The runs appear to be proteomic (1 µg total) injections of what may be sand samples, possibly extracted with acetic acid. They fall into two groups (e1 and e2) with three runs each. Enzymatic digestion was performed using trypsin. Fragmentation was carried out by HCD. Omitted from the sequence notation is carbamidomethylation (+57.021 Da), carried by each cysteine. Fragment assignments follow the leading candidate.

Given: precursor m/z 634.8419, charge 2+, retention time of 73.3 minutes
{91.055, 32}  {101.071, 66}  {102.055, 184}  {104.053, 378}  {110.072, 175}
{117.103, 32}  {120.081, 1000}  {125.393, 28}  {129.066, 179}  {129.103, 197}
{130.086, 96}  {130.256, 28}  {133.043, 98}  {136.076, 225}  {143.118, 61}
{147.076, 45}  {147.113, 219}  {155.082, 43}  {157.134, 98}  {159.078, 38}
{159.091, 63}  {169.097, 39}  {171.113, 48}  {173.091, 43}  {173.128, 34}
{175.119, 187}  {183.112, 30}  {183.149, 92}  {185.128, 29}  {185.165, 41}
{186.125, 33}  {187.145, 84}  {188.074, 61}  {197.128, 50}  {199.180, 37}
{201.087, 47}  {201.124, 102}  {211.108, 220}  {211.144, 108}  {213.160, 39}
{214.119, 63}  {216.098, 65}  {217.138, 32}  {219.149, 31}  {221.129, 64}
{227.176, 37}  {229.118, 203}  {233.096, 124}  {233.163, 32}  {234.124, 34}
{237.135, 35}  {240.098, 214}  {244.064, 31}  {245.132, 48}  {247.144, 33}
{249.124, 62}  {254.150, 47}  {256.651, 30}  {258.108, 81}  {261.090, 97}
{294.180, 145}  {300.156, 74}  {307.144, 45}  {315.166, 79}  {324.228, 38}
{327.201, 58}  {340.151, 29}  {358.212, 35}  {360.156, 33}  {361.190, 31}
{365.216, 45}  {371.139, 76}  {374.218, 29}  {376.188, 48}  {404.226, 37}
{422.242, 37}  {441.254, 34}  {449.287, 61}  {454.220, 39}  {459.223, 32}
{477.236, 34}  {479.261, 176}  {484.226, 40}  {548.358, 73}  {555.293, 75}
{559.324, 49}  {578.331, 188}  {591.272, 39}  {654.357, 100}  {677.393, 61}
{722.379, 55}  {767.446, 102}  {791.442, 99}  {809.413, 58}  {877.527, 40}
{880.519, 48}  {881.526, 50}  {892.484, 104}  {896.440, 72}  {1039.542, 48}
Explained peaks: 147.113: y1 +K; 294.180: y2 +F; 441.254: y3 +F; 555.293: y4 +N; 654.357: y5 +V; 767.446: y6 +L; 880.519: y7 +L; 258.108: b2 +EQ; 129.103: y1-H2O; 130.086: y1-NH3; 240.098: b2-H2O; 371.139: b3-H2O; 484.226: b4-H2O; 102.055: a1; 327.201: int LVN; 101.071: imm(Q); 104.053: imm(M); 120.081: imm(F); 881.526: y7 iso1
Peptide call: EQMLLVNFFK
Certainty: 99%
Formula: C60H93N13O15S
Calculated mass: 1267.6635 Da
Mass error: +4.5 ppm
Matched intensity: 37%
Cleavages seen: 8 of 9
Residues whose order the peaks leave open: E1-Q2